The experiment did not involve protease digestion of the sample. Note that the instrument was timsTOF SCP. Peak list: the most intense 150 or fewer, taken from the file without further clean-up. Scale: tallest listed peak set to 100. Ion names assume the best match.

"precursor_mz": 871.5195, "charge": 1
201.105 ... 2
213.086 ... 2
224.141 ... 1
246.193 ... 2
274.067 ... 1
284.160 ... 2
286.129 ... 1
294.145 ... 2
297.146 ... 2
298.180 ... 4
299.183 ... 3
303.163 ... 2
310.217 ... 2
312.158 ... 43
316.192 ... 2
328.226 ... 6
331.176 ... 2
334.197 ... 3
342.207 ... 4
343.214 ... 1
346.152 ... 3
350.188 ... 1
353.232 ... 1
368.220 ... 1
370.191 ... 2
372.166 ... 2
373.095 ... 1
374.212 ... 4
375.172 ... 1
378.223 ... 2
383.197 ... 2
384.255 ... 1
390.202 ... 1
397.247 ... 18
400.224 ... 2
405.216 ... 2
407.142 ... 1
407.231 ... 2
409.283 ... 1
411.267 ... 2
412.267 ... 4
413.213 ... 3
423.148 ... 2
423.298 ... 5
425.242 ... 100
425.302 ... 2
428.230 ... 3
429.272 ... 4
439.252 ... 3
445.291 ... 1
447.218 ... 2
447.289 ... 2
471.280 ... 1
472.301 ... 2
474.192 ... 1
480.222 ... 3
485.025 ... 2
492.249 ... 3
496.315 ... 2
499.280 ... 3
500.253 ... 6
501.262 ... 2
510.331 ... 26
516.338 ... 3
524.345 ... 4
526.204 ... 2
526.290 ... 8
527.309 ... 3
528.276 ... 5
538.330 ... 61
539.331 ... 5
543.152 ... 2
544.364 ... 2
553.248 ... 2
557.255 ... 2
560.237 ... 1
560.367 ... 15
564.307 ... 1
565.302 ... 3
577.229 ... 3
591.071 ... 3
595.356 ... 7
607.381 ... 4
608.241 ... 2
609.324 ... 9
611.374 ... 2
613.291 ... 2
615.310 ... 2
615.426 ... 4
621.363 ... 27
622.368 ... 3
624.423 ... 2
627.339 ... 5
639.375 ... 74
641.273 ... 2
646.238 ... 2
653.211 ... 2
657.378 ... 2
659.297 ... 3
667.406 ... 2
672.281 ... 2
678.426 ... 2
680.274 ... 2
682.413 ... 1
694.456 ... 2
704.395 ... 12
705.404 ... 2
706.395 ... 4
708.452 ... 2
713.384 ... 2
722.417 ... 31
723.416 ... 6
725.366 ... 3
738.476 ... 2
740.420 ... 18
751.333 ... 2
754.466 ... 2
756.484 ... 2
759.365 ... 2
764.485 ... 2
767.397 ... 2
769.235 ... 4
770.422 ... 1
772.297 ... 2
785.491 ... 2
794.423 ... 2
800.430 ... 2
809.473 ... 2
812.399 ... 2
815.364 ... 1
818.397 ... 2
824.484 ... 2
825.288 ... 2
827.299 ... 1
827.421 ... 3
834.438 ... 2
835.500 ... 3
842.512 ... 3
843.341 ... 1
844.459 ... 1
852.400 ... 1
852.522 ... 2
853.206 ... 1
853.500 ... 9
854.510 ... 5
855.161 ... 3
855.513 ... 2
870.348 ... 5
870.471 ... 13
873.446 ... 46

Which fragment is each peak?
334.197 y3; 447.289 y4; 560.367 y5; 756.484 y7; 213.086 b2; 312.158 b3; 425.242 b4; 538.330 b5; 639.375 b6; 740.420 b7; 316.192 y3-18; 429.272 y4-18; 738.476 y7-18; 407.231 b4-18; 621.363 b6-18; 722.417 b7-18; 284.160 a3; 397.247 a4; 510.331 a5; 611.374 a6; 853.500 prec-18; 310.217 int. PVI; 328.226 int. ILT; 423.298 int. PVIL; 524.345 int. PVILT; 539.331 b5+i; 622.368 b6-18+i; 723.416 b7-18+i; 854.510 prec-18+i; 855.513 prec-18+2i

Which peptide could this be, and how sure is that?
DPVILTTI
ID confidence: very strong, 99%

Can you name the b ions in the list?
b2, b3, b4, b5, b6 and b7.